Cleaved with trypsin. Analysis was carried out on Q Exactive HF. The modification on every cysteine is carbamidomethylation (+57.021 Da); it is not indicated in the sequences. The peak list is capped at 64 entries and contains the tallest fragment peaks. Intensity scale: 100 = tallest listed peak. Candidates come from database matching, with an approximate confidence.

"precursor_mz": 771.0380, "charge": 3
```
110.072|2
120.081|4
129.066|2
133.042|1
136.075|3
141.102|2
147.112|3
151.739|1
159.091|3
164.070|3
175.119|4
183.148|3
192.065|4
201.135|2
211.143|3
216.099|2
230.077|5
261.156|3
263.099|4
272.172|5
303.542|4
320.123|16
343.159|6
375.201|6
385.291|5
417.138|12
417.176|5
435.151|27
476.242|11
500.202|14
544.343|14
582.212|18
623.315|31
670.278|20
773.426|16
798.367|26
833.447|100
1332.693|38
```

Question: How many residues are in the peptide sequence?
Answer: Residue count: 20.

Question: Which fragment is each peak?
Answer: 147.112 is y_1 +K, 261.156 is y_2 +N, 375.201 is y_3 +N, 476.242 is y_4 +T, 623.315 is y_5 +F, 833.447 is y_7 +PI, 192.065 is b_1 +(+27.99)-Y, 320.123 is b_2 +Q, 435.151 is b_3 +D, 582.212 is b_4 +F, 417.138 is b_3-H2O, 164.070 is a_1, 183.148 is internal-PI-CO, 211.143 is internal-PI, 216.099 is internal-TN, 120.081 is Imm-F, 136.075 is Imm-Y

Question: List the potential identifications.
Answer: (+27.99)-YQDFVKPGSANQDPIFTNNK (85%)

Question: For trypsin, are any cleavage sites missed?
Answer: Zero.